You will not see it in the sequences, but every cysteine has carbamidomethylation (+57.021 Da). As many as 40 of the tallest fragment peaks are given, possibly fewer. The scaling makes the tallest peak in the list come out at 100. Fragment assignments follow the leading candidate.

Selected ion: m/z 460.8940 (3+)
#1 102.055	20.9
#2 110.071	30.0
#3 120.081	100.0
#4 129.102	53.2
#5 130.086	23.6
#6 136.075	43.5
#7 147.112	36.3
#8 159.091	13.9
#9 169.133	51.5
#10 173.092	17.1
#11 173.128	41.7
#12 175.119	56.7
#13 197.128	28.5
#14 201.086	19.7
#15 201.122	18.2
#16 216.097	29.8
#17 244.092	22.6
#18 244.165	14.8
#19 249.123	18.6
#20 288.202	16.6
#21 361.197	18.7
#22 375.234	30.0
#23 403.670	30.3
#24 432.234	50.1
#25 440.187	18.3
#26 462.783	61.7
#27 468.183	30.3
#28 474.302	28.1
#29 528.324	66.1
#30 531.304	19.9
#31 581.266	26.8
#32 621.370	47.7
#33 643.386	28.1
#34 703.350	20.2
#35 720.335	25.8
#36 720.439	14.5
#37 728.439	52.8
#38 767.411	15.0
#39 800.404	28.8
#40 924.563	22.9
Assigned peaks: 175.119 [y_1 +R], 361.197 [y_2 +W], 432.234 [y_3 +A], 531.304 [y_4 +V], 703.350 [y_6 +GD], 800.404 [y_7 +P], 468.183 [b_4], 581.266 [b_5 +I], 440.187 [a_4], 110.071 [Imm-H], 159.091 [Imm-W]
Top hit: TDNHIPGDVAWR
Probability correct: 99%
PTMs: none; Mass error: +1.4 ppm; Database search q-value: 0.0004; From protein: Alanine--tRNA ligase (LOC116300691, A0A6P8IFK1); Residues whose order the peaks leave open: T1-H4, G7-D8

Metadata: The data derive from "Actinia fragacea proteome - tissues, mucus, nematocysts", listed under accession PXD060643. The sample was prepared from Actinia fragacea. Sample conditions: material: nematocysts; extract: SDT buffer protein extract, trypsin digest. Proteolysis was carried out with trypsin. Spectra from Q Exactive HF.